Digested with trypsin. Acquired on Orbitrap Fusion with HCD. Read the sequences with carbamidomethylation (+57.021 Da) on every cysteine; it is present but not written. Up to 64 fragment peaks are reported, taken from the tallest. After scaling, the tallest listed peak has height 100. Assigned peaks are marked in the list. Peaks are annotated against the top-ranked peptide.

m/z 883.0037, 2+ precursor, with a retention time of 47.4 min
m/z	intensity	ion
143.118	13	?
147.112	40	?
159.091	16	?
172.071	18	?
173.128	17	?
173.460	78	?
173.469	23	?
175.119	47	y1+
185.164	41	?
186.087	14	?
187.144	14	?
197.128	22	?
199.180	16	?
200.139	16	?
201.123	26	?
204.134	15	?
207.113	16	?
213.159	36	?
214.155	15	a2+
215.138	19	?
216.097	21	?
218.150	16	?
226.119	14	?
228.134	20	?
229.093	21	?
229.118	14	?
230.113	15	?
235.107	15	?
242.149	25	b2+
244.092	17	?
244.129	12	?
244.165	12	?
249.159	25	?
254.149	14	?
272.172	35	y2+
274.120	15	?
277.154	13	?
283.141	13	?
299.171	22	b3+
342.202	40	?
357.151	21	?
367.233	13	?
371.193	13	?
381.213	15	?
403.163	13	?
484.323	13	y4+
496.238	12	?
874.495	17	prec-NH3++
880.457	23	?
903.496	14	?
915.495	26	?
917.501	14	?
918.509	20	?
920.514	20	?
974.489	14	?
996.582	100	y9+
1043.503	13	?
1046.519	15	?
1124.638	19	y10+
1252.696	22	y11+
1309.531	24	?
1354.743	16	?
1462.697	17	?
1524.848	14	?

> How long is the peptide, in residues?
16 residues in total.

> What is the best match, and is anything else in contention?
QLGLTQQPVTSQVLPR
Est. probability: 99%

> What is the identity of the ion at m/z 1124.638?
That peak, m/z 1124.638, is y10+: the last 10 residues (QPVTSQVLPR), charge 1+.